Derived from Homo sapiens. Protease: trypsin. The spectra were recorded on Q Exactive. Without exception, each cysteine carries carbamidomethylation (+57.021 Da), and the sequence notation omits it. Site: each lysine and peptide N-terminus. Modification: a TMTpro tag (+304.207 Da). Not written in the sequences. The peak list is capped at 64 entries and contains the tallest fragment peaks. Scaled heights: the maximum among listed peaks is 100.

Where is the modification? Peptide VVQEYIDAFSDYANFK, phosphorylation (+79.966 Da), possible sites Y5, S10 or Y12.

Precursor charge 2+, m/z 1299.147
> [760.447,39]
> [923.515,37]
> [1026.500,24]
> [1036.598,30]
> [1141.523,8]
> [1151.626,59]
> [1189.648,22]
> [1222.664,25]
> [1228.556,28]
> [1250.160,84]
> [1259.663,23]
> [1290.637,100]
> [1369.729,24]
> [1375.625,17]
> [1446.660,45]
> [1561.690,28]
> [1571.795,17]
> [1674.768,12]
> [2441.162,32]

Putting the modification on Y12 matches y5 at 1026.500, y6 at 1141.523 and b11 at 1571.795; putting it on S10 does not. b5 at 923.515, b7 at 1151.626 and y9 at 1446.660: consistent with Y12, not with Y5. The answer is Y12, corresponding to VVQEYIDAFSDY[+79.9663]ANFK.

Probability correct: 0.99
Assignments: 1026.500 = y5, 1141.523 = y6, 1228.556 = y7, 1375.625 = y8, 1446.660 = y9, 1561.690 = y10, 1674.768 = y11, 760.447 = b4, 923.515 = b5, 1036.598 = b6, 1151.626 = b7, 1222.664 = b8, 1369.729 = b9, 1571.795 = b11, 1250.160 = parent-H3PO4++, 1290.637 = parent-NH3++